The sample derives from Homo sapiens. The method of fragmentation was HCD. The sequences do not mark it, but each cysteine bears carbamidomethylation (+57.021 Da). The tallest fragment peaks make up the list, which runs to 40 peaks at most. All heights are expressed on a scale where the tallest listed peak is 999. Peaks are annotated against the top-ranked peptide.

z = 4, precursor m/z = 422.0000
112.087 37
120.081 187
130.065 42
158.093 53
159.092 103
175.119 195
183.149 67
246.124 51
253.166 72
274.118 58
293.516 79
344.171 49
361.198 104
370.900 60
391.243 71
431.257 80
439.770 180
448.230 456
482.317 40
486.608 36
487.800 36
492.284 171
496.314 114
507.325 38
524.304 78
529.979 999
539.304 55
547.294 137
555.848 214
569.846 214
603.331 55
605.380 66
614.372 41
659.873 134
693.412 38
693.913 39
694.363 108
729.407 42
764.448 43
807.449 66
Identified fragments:
175.119: y1
361.198: y2
448.230: y3
547.294: y4
694.363: y5
807.449: y6
539.304: y8++
603.331: y9++
659.873: y10++
492.284: y11+++
529.979: y12+++
439.770: b7++
293.516: b7+++
496.314: b8++
569.846: b9++
158.093: y1-NH3
344.171: y2-NH3
729.407: y11-NH3++
431.257: b7-NH3++
487.800: b8-NH3++
183.149: a2
246.124: int. SW-CO
274.118: int. SW
112.087: immonium R-NH3
120.081: immonium F
159.092: immonium W
Candidate: PLRLQNRLFVSWR - 99%
PTMs: none | Monoisotopic mass: 1683.9685 Da | Precursor mass error: +1.4 ppm | Intensity explained: 81% | Bonds covered: 11 of 12 | Organism: Homo sapiens | Precursor neutral mass: 1683.971 Da